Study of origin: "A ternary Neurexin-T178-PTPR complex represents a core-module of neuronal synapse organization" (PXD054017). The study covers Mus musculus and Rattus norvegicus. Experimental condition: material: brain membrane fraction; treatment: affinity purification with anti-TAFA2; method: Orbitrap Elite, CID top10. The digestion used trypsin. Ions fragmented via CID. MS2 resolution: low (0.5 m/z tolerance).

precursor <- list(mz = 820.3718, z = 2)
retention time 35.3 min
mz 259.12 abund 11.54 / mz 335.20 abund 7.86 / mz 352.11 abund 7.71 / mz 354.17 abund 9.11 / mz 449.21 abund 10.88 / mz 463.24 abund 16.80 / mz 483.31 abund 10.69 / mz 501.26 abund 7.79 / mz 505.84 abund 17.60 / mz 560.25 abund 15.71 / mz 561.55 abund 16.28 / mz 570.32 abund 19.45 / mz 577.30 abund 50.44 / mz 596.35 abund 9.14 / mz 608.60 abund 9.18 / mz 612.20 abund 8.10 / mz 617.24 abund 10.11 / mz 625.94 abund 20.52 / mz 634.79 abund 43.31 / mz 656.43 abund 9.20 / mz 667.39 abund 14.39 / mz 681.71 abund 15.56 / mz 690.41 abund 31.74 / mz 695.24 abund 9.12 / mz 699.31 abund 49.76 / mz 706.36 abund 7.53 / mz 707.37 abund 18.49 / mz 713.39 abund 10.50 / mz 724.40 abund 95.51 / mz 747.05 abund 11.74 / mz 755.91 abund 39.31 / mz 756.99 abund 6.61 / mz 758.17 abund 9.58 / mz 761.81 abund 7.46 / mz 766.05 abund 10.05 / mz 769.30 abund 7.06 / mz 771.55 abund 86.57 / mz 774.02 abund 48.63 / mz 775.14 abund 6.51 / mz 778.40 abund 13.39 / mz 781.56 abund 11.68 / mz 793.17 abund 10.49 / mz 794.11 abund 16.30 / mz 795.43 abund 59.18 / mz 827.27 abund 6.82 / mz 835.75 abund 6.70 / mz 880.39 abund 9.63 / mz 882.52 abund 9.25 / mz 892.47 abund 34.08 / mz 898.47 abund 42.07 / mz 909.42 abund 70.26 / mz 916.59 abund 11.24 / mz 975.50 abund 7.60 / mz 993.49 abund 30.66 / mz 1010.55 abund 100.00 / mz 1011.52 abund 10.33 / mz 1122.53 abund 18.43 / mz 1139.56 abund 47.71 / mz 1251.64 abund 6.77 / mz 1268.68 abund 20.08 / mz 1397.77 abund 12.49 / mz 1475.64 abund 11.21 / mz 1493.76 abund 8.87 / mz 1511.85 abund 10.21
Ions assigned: b3-H2O+ at 354.17; y3+ at 463.24; b4-H2O+ at 483.31; b4+ at 501.26; y8++ at 505.84; y4-NH3+ at 560.25; y9++ at 570.32; y4+ at 577.30; b5-H2O+ at 612.20; y10-H2O++ at 625.94; y10++ at 634.79; y11++ at 699.31; y5-H2O+ at 706.36; y5-NH3+ at 707.37; b6-H2O+ at 713.39; y5+ at 724.40; y12-H2O++ at 747.05; y12++ at 755.91; y6-NH3+ at 778.40; y6+ at 795.43; b7-H2O+ at 827.27; y7-NH3+ at 892.47; b8-H2O+ at 898.47; y7+ at 909.42; y8-NH3+ at 993.49; y8+ at 1010.55; y8+ isotope at 1011.52; y9-NH3+ at 1122.53; y9+ at 1139.56; y10-NH3+ at 1251.64; y10+ at 1268.68; y11+ at 1397.77; b12-H2O+ at 1475.64; b12+ or y12-NH3+ at 1493.76
Ranking: {"ELEEETNAFNC[Carbamidomethyl]RK": 0.99}
Error: -1.1 ppm | Share of listed intensity explained: 68% | Backbone bonds with an ion: 10 of 12 | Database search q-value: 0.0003 | Observed mass: 1638.729 Da